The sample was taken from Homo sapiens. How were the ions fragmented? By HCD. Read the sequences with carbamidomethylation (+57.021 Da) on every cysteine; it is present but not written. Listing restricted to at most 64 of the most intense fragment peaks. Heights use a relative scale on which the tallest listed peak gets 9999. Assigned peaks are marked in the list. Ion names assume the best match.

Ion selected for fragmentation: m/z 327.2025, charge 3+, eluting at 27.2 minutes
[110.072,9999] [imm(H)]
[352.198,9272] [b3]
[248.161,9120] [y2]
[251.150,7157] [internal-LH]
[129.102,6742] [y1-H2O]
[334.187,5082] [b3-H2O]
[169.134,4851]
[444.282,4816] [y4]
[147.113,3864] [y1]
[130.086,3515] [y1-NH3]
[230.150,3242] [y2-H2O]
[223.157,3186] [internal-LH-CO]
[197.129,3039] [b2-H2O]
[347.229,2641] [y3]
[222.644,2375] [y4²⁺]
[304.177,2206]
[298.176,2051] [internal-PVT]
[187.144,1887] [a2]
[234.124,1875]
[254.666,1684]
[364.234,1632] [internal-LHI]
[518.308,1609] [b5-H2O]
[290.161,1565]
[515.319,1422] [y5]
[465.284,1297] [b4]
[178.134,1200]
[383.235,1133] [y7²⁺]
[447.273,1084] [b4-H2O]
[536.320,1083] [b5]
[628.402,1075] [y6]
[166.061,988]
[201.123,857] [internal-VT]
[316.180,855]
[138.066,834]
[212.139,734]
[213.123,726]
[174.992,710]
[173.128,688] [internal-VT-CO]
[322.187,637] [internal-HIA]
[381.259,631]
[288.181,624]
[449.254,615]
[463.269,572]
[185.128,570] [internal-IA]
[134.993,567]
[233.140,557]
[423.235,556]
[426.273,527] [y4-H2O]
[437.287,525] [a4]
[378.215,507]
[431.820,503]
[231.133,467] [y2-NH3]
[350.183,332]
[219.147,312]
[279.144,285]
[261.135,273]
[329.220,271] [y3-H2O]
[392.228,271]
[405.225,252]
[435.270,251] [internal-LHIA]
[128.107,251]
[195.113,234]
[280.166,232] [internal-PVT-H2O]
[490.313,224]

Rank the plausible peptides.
{"TLHIAPVTK": 0.99}

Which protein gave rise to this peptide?
HEPACAM family member 2 (HEPACAM2, A8MVW5), residues 203 to 211.

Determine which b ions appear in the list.
b3, b4 and b5.